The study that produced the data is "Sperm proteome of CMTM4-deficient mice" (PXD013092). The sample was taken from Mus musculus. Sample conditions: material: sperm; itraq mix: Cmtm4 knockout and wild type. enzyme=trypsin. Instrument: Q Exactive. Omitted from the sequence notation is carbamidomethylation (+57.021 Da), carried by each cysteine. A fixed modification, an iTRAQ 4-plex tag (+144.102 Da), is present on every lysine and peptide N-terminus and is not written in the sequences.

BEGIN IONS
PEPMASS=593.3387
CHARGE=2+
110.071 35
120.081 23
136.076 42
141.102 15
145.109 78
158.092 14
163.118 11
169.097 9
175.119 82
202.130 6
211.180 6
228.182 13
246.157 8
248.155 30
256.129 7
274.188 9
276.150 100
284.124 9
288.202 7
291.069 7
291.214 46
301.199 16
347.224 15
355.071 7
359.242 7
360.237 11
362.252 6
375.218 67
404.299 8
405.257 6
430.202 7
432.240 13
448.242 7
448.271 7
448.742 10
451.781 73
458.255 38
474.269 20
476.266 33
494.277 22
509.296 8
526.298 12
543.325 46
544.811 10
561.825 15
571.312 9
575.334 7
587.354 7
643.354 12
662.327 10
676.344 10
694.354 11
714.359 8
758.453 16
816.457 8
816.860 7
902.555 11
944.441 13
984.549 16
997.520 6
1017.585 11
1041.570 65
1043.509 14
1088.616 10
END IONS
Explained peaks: y1 +R = 175.119; y2 +I = 288.202; y3 +A = 359.242; y7 = 816.457; y9 +PA = 984.549; b1 +G = 202.130; y1-17 = 158.092; cleaved tag = 145.109
Interpretation: GPASLQEAIR (90%)
Mods: only the fixed ones | Molecular formula: C48[13C]3H88N15[15N]O16 | Theoretical neutral mass: 1184.6635 Da | Error: -0.6 ppm | Matched intensity: 17% | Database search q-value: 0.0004 | From protein: Mitochondrial potassium channel (Ccdc51, Q3URS9) | Location: 237-246 | Measured neutral mass: 1184.663 Da | Residues whose order the peaks leave open: P2-A3, S4-E7